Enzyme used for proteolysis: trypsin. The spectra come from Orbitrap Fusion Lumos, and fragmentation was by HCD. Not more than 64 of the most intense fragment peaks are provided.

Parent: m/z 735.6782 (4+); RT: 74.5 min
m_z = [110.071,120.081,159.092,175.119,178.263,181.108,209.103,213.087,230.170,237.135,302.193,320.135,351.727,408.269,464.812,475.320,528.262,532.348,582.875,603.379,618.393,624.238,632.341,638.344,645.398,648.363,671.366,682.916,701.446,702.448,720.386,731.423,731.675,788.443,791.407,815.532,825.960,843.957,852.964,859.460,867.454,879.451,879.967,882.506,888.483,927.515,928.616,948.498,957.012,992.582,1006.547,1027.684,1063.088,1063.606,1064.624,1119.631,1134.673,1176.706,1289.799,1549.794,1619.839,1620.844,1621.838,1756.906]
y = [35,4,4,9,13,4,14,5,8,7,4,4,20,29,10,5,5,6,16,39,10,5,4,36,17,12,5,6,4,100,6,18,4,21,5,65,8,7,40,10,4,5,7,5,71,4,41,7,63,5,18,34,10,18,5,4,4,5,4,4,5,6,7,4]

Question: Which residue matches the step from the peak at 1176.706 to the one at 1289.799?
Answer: Difference 113.093, in line with leucine or isoleucine (L/I) (residue mass 113.084).

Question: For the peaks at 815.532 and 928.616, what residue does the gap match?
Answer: The peaks are 113.084 apart, matching leucine or isoleucine (L/I) with residue mass 113.084.

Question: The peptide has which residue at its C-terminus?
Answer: Arginine [R].

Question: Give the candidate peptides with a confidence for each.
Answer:
* (tmtpro)-GLGAVILVHAENGDLIAQEQK(tmtpro)R	firm, 99%

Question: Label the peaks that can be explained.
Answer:
- 175.119: y1+
- 992.582: y5+
- 1176.706: y7+
- 1289.799: y8+
- 645.398: y8++
- 731.423: y10++
- 788.443: y11++
- 852.964: y12++
- 888.483: y13++
- 957.012: y14++
- 638.344: y14+++
- 1006.547: y15++
- 671.366: y15+++
- 1063.088: y16++
- 1119.631: y17++
- 475.320: b2+
- 603.379: b4+
- 702.448: b5+
- 815.532: b6+
- 928.616: b7+
- 1027.684: b8+
- 582.875: b9++
- 618.393: b10++
- 682.916: b11++
- 825.960: b14++
- 882.506: b15++
- 843.957: y12-H2O++
- 879.967: y13-NH3++
- 948.498: y14-NH3++
- 181.108: internal HA-CO
- 209.103: internal HA
- 237.135: internal VH
- 110.071: immonium H

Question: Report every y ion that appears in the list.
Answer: y1, y5, y7, y8, y10, y11, y12, y13, y14, y15, y16 and y17.

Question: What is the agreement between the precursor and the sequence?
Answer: The m/z should be 735.6785 in theory, so the error is -0.4 ppm.